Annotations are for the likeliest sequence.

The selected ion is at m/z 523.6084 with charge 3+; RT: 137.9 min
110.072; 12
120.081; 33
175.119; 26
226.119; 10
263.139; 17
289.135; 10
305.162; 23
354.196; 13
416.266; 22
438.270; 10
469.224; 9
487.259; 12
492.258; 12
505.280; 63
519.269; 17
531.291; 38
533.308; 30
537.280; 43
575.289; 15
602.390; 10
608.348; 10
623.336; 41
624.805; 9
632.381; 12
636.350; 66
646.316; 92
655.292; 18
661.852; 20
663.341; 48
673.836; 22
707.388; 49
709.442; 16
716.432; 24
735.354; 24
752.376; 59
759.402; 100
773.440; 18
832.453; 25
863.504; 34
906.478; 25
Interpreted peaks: [(175.12, "y1+ +R"), (416.27, "y3+ +LQ"), (531.29, "y4+ +D"), (646.32, "y5+ +D"), (759.40, "y6+ +L"), (906.48, "y7+ +F"), (663.34, "b6+"), (537.28, "y9-H2O++"), (575.29, "b5-NH3+"), (120.08, "Imm-F")]
Leading candidate: KVSYNAFLDDLQR (secure)
Modifications: none
Error: +2.5 ppm
Intensity explained: 39%
Organism: Toxoplasma gondii
Observed mass: 1567.803 Da
Residues the ladder does not order: K1-A6, L11-Q12

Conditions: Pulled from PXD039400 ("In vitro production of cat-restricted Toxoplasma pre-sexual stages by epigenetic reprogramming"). Organisms in this study: Homo sapiens and Toxoplasma gondii RH. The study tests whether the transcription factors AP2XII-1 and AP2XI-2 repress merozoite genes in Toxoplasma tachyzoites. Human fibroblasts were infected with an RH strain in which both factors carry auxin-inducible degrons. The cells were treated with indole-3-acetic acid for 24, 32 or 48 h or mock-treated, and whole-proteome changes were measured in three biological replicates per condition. Sample conditions: strain: RH AP2XII-1 mAID / AP2XI-2 mAID; material: infected human foreskin fibroblast cells; genotype: AP2XII-1 and AP2XI-2 conditional double knockdown (auxin-inducible degron); treatment: indole-3-acetic acid (AP2 depletion); time: 48 h; medium: DMEM with 10% fetal bovine serum. For digestion, trypsin was used. Spectra were acquired on Q Exactive HF.